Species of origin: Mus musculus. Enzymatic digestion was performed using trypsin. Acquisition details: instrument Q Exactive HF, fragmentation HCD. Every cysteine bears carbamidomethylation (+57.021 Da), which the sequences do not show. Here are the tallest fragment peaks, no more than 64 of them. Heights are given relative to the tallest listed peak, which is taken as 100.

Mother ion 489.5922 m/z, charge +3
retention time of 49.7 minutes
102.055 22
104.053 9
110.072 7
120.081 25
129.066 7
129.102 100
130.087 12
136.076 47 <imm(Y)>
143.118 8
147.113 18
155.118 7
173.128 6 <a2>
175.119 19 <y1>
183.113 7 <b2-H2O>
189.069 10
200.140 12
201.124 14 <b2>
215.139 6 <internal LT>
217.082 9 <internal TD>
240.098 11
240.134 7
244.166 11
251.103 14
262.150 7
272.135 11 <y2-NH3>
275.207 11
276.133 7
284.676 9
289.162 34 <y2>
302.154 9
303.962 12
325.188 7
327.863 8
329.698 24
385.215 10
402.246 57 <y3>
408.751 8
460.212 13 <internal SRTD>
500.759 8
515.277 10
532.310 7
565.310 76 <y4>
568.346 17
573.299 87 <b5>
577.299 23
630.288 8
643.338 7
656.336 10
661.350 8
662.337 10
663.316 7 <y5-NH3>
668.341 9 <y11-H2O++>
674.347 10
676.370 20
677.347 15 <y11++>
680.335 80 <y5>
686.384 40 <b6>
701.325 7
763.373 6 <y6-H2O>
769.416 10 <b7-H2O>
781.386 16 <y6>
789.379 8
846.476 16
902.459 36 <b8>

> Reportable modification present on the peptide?
Negative.

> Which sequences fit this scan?
LSRTDLTDYLNR
Chance of being right: 0.99

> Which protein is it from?
Cytochrome b-c1 complex subunit 1, mitochondrial (Uqcrc1, Q9CZ13), residues 211 to 222.

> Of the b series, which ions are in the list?
b2, b5, b6 and b8.

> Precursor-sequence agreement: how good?
A theoretical m/z of 489.5914 puts the error at +1.5 ppm.